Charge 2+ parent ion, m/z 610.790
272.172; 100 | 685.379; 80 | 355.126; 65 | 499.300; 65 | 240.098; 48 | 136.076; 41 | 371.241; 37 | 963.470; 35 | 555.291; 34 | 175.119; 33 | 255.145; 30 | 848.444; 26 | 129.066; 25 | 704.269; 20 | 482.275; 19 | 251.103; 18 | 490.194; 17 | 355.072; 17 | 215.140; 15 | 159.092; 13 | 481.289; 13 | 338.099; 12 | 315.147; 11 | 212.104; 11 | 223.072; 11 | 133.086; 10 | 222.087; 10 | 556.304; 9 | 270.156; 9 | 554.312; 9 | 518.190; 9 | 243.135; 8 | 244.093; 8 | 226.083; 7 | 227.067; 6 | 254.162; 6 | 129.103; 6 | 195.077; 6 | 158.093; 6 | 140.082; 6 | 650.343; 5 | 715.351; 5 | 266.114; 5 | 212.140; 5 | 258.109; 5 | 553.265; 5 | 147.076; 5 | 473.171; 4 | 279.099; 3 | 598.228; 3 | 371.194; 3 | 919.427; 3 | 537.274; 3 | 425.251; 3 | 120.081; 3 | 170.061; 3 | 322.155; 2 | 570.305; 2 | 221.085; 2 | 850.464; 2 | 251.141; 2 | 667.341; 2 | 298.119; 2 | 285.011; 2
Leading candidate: EQDYWQVPR, near certain, 99%
Calculated monoisotopic mass: 1219.5622 Da; Intensity explained: 70%; Organism: Homo sapiens
What each peak is:
- 272.172: y2
- 685.379: y5
- 355.126: b3-H2O
- 499.300: y4
- 240.098: b2-H2O
- 136.076: immonium Y
- 371.241: y3
- 963.470: y7
- 175.119: y1
- 255.145: y2-NH3
- 848.444: y6
- 704.269: b5-H2O
- 482.275: y4-NH3
- 251.103: internal-DY-CO
- 159.092: immonium W
- 481.289: y4-H2O
- 315.147: internal-WQ
- 518.190: b4-H2O
- 244.093: internal-QD
- 254.162: y2-H2O
- 158.093: y1-NH3
- 258.109: b2
- 279.099: internal-DY

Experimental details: organism=Homo sapiens. The method of fragmentation was HCD.